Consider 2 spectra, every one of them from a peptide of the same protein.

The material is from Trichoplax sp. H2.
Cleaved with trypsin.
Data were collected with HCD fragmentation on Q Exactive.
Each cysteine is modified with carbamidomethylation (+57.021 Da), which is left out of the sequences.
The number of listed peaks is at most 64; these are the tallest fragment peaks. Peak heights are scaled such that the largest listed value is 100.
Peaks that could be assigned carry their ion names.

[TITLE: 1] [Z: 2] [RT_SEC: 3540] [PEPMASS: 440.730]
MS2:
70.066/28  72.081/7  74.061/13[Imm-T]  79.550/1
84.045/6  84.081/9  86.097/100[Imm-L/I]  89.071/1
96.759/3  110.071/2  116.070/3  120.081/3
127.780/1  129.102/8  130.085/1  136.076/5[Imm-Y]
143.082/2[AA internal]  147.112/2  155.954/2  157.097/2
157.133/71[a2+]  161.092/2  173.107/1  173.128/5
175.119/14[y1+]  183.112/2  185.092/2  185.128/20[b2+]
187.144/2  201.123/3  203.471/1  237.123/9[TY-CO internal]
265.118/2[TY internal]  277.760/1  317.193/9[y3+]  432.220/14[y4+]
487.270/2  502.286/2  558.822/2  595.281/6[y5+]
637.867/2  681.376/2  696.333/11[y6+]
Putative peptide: AITYDAAR, probability 0.99

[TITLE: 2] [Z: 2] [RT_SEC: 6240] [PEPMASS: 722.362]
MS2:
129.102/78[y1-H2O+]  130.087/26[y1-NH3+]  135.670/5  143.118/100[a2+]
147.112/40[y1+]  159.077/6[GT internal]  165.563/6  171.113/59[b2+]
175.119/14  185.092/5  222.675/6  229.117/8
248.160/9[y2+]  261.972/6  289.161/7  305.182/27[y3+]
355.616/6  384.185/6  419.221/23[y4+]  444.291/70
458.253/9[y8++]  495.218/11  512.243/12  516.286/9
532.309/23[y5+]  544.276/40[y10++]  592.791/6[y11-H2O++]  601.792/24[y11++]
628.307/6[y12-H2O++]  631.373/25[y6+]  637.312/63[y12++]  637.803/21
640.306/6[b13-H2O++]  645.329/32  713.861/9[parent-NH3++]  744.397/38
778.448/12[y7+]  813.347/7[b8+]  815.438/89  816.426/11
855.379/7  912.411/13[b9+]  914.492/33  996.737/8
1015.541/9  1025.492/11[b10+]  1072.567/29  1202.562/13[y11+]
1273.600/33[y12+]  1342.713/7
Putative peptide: AVADGDHFVLNGTK, probability 0.99
Looks chimeric with: VGTNGTVAVENINR, charge 2, m/z 722.38; its peaks: 175.119 y1+; 289.161 y2+; 516.286 y4+; 645.329 y5+; 744.397 y6+; 815.438 y7+; 1015.541 y9+; 1072.567 y10+

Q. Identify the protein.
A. Short/branched chain specific acyl-CoA dehydrogenase, mitochondrial (TRIADDRAFT_58518, B3S2X4, Trichoplax adhaerens).

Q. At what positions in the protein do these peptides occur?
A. AVADGDHFVLNGTK (130-143), AITYDAAR (286-293).

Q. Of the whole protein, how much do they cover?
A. 22 of 370 residues; coverage 6%.